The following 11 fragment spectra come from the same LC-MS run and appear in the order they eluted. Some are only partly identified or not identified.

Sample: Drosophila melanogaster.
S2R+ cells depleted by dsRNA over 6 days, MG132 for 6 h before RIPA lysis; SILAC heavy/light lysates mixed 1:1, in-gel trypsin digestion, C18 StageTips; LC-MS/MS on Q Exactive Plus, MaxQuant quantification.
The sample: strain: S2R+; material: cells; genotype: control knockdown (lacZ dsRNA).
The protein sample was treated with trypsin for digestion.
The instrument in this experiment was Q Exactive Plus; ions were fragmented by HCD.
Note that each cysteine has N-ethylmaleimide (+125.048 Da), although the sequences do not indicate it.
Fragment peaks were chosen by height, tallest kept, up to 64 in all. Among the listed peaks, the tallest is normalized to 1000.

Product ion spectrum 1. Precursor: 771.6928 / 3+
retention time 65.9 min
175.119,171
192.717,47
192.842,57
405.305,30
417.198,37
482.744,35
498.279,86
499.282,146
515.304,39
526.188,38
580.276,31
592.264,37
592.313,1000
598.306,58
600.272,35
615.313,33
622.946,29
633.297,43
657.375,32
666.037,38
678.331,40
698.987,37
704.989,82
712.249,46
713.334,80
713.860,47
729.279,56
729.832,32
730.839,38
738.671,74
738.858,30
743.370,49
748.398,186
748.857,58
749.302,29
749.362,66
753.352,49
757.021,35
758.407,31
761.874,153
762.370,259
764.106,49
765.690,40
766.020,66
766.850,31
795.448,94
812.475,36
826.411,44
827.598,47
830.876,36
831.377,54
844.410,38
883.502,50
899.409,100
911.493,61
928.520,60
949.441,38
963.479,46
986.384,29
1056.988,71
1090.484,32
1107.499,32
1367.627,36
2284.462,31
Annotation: 175.119 y(1), 598.306 y(5), 713.334 y(6), 826.411 y(7), 963.479 y(8), 766.850 y(12)++, 830.876 y(13)++, 899.409 y(14)++, 1056.988 y(17)++, 704.989 y(17)+++, 1107.499 y(18)++, 738.671 y(18)+++, 417.198 b(4), 765.690 prec-H2O+++, 766.020 prec-NH3+++, 831.377 y(13)++ M+1
Candidates: {"VTSEVHQNYYQ(deam)HLDHTGQR": "uncertain, 45%", "VTSEVHQN(deam)YYQHLDHTGQR": "uncertain, 45%", "VTSEVHQ(deam)NYYQHLDHTGQR": "outside chance, 5%"}
Observed mass: 2312.057 Da

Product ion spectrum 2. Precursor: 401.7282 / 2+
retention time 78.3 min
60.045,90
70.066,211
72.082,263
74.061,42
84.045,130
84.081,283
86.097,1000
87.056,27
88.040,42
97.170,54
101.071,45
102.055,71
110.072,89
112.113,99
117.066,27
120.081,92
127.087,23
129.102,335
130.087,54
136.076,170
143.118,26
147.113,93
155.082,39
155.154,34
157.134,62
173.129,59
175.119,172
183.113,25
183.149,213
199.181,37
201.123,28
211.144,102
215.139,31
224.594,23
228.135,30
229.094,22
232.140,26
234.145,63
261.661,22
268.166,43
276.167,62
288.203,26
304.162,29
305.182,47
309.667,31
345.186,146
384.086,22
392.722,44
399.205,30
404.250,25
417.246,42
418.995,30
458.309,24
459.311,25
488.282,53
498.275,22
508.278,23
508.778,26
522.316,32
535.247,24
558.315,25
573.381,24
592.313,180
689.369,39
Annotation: none
Candidates: unknown
Observed mass: 801.442 Da

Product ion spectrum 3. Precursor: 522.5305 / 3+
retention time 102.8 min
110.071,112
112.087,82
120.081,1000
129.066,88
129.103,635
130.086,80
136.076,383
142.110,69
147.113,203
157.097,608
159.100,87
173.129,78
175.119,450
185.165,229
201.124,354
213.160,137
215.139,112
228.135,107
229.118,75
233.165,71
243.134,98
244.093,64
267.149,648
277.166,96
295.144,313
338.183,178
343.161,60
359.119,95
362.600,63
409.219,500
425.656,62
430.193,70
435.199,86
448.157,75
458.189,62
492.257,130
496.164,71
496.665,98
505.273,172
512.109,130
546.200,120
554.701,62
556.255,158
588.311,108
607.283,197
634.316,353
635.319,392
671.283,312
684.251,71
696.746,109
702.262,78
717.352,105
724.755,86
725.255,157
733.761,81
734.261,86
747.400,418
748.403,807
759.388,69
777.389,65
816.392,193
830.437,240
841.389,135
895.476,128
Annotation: 175.119 y(1), 338.183 y(2), 409.219 y(3), 556.255 y(4), 671.283 y(5), 841.389 y(7), 554.701 y(9)++, 733.761 y(13)++, 157.097 b(2), 228.135 b(3), 343.161 b(4), 458.189 b(5), 492.257 y(4)-CH4SO, 607.283 y(5)-CH4SO, 777.389 y(7)-CH4SO, 496.164 y(8)-H2O++, 724.755 y(13)-H2O++, 129.103 a(2), 430.193 a(5), 244.093 internal-GAD, 359.119 internal-GADD, 112.087 imm. R-NH3, 136.076 imm. Y, 734.261 y(13)++ M+1
Candidates: {"VGADDVDGIDM(ox)AYR + an iron(III) ion in place of three protons (+52.911 Da) (site open)": "probable, 90%"}
Observed mass: 1564.570 Da

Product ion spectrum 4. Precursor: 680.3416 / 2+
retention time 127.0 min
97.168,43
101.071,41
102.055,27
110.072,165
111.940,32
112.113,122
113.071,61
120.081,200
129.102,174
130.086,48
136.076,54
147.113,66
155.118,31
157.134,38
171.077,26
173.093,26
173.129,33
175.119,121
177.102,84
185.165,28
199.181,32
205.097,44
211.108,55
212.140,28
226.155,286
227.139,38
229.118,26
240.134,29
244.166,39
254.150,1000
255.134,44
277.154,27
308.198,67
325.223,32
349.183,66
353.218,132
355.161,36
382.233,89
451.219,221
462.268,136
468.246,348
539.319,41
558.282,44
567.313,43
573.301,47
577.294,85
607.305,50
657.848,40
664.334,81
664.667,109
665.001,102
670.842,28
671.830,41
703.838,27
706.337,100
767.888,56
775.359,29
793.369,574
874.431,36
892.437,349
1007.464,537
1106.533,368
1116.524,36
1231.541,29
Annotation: 175.119 y(1), 349.183 y(3), 462.268 y(4), 577.294 y(5), 706.337 y(6), 793.369 y(7), 892.437 y(8), 1007.464 y(9), 1106.533 y(10), 254.150 b(2), 353.218 b(3), 468.246 b(4), 567.313 b(5), 775.359 y(7)-H2O, 874.431 y(8)-H2O, 451.219 b(4)-NH3, 112.113 a(1), 226.155 a(2), 325.223 a(3), 539.319 a(5), 671.830 prec-NH3++, 229.118 internal-DI, 102.055 imm. E
Candidates: {"(+26)-LNVDVSEDISSR": "probable, 85%"}
Observed mass: 1358.669 Da

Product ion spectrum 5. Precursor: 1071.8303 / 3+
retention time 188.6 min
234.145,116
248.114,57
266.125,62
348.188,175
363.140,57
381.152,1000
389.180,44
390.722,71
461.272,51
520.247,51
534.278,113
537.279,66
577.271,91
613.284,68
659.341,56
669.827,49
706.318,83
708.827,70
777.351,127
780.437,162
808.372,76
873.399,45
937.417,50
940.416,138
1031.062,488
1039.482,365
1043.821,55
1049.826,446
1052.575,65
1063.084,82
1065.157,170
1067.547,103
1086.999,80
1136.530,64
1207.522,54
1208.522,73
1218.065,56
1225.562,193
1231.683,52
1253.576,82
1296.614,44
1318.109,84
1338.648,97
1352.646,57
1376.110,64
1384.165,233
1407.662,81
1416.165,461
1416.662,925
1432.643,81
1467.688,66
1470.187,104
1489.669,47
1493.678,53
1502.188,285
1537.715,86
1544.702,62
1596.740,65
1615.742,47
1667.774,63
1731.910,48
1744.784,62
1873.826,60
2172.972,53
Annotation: 234.145 y(2), 348.188 y(3), 461.272 y(4), 780.437 y(6), 390.722 y(6)++, 1067.547 y(9), 534.278 y(9)++, 708.827 y(12)++, 1544.702 y(13), 1615.742 y(14), 808.372 y(14)++, 1744.784 y(15), 1873.826 y(16), 937.417 y(16)++, 2172.972 y(18), 1086.999 y(18)++, 1136.530 y(19)++, 1218.065 y(20)++, 1253.576 y(21)++, 1318.109 y(22)++, 1416.165 y(24)++, 1502.188 y(26)++, 1537.715 y(27)++, 266.125 b(3), 381.152 b(4), 577.271 b(6), 706.318 b(7), 777.351 b(8), 389.180 b(8)++, 940.416 b(9), 1039.482 b(10), 520.247 b(10)++, 1225.562 b(11), 613.284 b(11)++, 1338.648 b(12), 669.827 b(12)++, 1467.688 b(13), 1596.740 b(14), 1667.774 b(15), 1376.110 b(24)++, 1432.643 b(25)++, 1489.669 b(26)++, 1352.646 y(12)-CH4SO, 1384.165 y(24)-CH4SO++, 1407.662 y(24)-NH3++, 1470.187 y(26)-CH4SO++, 1493.678 y(26)-NH3++, 248.114 b(3)-H2O, 363.140 b(4)-H2O, 1207.522 b(22)-H2O++, 1049.826 prec-CH4SO+++, 1065.157 prec-H2O+++, 659.341 internal-PVEAYV, 1416.662 y(24)++ M+1
Candidates: {"HAGDPVEAYVWLEEAQSM(ox)DTADRYINSK via the M+2 peak": "secure, 99%"}
Observed mass: 3212.469 Da (M+2 peak)

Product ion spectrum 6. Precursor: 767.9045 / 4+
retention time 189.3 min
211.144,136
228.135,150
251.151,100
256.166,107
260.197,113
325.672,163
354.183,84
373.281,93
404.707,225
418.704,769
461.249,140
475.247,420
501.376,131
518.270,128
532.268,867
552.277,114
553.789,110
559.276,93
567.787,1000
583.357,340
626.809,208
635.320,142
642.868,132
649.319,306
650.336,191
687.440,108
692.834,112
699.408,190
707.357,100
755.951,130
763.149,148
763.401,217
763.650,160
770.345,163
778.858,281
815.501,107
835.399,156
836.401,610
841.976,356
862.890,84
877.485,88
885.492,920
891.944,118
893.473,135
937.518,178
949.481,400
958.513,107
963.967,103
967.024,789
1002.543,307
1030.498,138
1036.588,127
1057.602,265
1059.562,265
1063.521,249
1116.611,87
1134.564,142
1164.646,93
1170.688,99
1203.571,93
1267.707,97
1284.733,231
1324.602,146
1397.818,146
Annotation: 260.197 y(2), 373.281 y(3), 501.376 y(4), 687.440 y(6), 815.501 y(7), 1057.602 y(9), 1170.688 y(10), 1284.733 y(11), 642.868 y(11)++, 1397.818 y(12), 699.408 y(12)++, 755.951 y(13)++, 841.976 y(15)++, 885.492 y(16)++, 967.024 y(17)++, 1002.543 y(18)++, 1059.562 y(19)++, 650.336 b(5), 325.672 b(5)++, 707.357 b(6), 354.183 b(6)++, 836.401 b(7), 418.704 b(7)++, 949.481 b(8), 475.247 b(8)++, 1063.521 b(9), 532.268 b(9)++, 1134.564 b(10), 567.787 b(10)++, 649.319 b(11)++, 692.834 b(12)++, 778.858 b(14)++, 835.399 b(15)++, 891.944 b(16)++, 1267.707 y(11)-NH3, 958.513 y(17)-NH3++, 559.276 b(10)-NH3++, 770.345 b(14)-NH3++, 763.149 prec-NH3++++, 228.135 internal-LN, 763.401 prec-NH3++++ M+1, 763.650 prec-NH3++++ M+2
Candidates: {"HRDLQGELNAYSGDILNLNQQADKLIK via the M+2 peak": "secure, 99%"}
Observed mass: 3067.589 Da (M+2 peak)

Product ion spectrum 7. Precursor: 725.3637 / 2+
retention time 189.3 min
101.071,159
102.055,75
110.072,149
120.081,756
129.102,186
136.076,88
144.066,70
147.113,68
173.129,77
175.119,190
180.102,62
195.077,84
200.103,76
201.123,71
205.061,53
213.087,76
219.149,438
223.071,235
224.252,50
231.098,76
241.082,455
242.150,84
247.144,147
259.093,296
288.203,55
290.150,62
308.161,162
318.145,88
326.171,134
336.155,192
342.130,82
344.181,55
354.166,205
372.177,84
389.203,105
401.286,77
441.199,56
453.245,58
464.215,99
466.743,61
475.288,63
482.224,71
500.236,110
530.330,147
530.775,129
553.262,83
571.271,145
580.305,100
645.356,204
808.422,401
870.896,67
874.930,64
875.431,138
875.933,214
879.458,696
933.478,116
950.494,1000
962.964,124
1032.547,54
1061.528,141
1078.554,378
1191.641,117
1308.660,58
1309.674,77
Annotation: 175.119 y(1), 288.203 y(2), 401.286 y(3), 530.330 y(4), 645.356 y(5), 808.422 y(6), 879.458 y(7), 950.494 y(8), 1078.554 y(9), 1191.641 y(10), 259.093 b(2), 372.177 b(3), 500.236 b(4), 571.271 b(5), 466.743 y(8)-H2O++, 1061.528 y(9)-NH3, 530.775 y(9)-H2O++, 241.082 b(2)-H2O, 354.166 b(3)-H2O, 482.224 b(4)-H2O, 553.262 b(5)-H2O, 144.066 a(1), 231.098 a(2), 344.181 a(3), 173.129 internal-SL-CO, 200.103 internal-QA, 201.123 internal-SL, 242.150 internal-LQ, 101.071 imm. Q, 102.055 imm. E, 136.076 imm. Y
Candidates: {"(ac)-ESLQAAYDELLR": "favoured, 80%"}
Observed mass: 1448.713 Da

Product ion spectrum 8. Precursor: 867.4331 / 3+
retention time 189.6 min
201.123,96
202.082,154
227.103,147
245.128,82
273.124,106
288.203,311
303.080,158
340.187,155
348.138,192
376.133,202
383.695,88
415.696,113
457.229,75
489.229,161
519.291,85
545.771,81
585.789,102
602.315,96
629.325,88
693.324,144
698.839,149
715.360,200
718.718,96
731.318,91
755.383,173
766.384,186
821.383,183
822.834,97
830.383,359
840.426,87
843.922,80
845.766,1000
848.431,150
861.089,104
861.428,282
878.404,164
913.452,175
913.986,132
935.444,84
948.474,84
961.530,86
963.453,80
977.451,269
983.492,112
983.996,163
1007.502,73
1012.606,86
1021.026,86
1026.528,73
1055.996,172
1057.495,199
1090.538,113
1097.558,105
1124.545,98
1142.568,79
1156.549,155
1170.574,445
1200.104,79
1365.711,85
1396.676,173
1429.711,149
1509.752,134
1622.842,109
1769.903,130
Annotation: 288.203 y(2), 693.324 y(5), 830.383 y(6), 415.696 y(6)++, 977.451 y(7), 489.229 y(7)++, 1090.538 y(8), 545.771 y(8)++, 602.315 y(9)++, 1429.711 y(11), 715.360 y(11)++, 913.986 y(14)++, 1021.026 y(16)++, 202.082 b(2), 1057.495 b(9), 1170.574 b(10), 585.789 b(10)++, 1396.676 b(12), 698.839 b(12)++, 1509.752 b(13), 755.383 b(13)++, 1622.842 b(14), 1769.903 b(15), 1156.549 b(19)++, 629.325 y(5)-CH4SO, 766.384 y(6)-CH4SO, 383.695 y(6)-CH4SO++, 913.452 y(7)-CH4SO, 457.229 y(7)-CH4SO++, 1365.711 y(11)-CH4SO, 845.766 prec-CH4SO+++, 861.089 prec-H2O+++, 861.428 prec-NH3+++, 227.103 internal-PE, 340.187 internal-LPE
Candidates: {"SNEDLVDRQLPELLFHM(ox)EELR via the M+1 peak": "secure, 99%"}
Observed mass: 2599.277 Da (M+1 peak)

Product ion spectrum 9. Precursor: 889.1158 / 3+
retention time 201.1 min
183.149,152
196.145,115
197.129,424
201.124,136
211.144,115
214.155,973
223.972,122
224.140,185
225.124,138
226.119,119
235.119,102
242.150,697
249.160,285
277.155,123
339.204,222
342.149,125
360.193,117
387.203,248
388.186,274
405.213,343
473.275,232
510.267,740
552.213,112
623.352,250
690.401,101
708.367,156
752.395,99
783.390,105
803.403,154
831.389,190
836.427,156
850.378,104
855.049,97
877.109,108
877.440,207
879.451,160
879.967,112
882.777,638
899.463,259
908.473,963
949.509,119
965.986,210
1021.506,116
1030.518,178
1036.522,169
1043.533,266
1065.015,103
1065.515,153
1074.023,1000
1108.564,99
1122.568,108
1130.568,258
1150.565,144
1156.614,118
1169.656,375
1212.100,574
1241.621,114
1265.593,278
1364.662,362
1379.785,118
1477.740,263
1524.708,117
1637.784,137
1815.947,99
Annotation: 510.267 y(4), 623.352 y(5), 752.395 y(6), 899.463 y(7), 1036.522 y(8), 1150.565 y(9), 1265.593 y(10), 1364.662 y(11), 1477.740 y(12), 803.403 y(13)++, 1815.947 y(15), 908.473 y(15)++, 965.986 y(16)++, 1030.518 y(17)++, 1074.023 y(18)++, 1130.568 y(19)++, 1212.100 y(20)++, 242.150 b(2), 405.213 b(3), 1021.506 b(17)++, 1065.015 y(18)-H2O++, 1065.515 y(18)-NH3++, 224.140 b(2)-H2O, 225.124 b(2)-NH3, 387.203 b(3)-H2O, 388.186 b(3)-NH3, 831.389 b(7)-H2O, 214.155 a(2), 882.777 prec-H2O+++, 183.149 internal-PL-CO, 201.124 internal-IS, 211.144 internal-PL, 235.119 internal-PH, 249.160 internal-IY-CO, 277.155 internal-IY, 339.204 internal-PLQ
Candidates: {"QIYISEDPLQIVDNHFELPHEK via the M+1 peak": "secure, 99%"}
Observed mass: 2664.326 Da (M+1 peak)

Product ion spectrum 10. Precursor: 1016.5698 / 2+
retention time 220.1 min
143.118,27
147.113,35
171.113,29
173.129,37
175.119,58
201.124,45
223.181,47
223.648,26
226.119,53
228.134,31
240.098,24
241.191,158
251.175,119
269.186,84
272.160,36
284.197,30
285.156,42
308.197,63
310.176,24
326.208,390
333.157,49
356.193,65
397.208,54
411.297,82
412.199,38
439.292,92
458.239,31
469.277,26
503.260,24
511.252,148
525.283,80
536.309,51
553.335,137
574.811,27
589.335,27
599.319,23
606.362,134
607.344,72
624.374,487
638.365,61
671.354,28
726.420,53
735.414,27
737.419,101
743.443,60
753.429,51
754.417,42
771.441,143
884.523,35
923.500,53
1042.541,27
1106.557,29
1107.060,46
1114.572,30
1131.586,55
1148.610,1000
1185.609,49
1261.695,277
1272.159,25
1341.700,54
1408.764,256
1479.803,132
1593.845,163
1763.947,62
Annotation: 147.113 y(1), 310.176 y(2), 397.208 y(3), 511.252 y(4), 737.419 y(6), 923.500 y(7), 1148.610 y(9), 574.811 y(9)++, 1261.695 y(10), 1408.764 y(11), 1479.803 y(12), 1593.845 y(13), 1763.947 y(15), 269.186 b(2), 326.208 b(3), 439.292 b(4), 553.335 b(5), 624.374 b(6), 771.441 b(7), 884.523 b(8), 1131.586 y(9)-NH3, 251.175 b(2)-H2O, 308.197 b(3)-H2O, 536.309 b(5)-NH3, 606.362 b(6)-H2O, 607.344 b(6)-NH3, 753.429 b(7)-H2O, 754.417 b(7)-NH3, 241.191 a(2), 411.297 a(4), 743.443 a(7), 143.118 internal-LG-CO, 171.113 internal-LG, 226.119 internal-PQ, 228.134 internal-LN, 284.197 internal-LGL, 285.156 internal-GLN, 333.157 internal-NAF, 356.193 internal-GLNA, 412.199 internal-PQW, 525.283 internal-LPQW, 638.365 internal-PQWLI
Candidates: {"(ac)-LLGLNAFLPQWLINSYK": "favoured, 70%"}
Observed mass: 2031.125 Da

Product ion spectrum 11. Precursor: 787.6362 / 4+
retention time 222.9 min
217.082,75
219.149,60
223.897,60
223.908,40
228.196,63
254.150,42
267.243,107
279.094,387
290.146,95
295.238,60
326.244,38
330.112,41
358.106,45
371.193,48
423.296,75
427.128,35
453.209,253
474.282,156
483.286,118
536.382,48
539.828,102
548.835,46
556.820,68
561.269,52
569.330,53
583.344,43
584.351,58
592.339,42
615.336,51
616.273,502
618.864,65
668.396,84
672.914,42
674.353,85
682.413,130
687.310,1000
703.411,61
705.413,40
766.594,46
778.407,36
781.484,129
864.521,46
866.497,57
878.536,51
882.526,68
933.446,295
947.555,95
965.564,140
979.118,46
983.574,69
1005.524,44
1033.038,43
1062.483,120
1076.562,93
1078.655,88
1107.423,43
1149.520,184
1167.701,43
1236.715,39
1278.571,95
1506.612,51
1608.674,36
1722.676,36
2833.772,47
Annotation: 290.146 y(2), 453.209 y(3), 616.273 y(4), 687.310 y(5), 933.446 y(7), 1062.483 y(8), 1149.520 y(9), 1278.571 y(10), 1506.612 y(11), 1722.676 y(13), 326.244 b(3), 583.344 b(5), 682.413 b(6), 781.484 b(7), 882.526 b(8), 983.574 b(9), 1167.701 b(11), 864.521 b(8)-H2O, 965.564 b(9)-H2O, 1078.655 b(10)-H2O, 1236.715 b(12)-H2O, 217.082 internal-DT, 330.112 internal-TC, 358.106 internal-CE, 371.193 internal-LEQ, 584.351 b(5) M+1
Candidates: {"LVLEQVVTTIASVADTCESEFVAYYDR via the M+1 peak": "secure, 99%"}
Observed mass: 3146.516 Da (M+1 peak)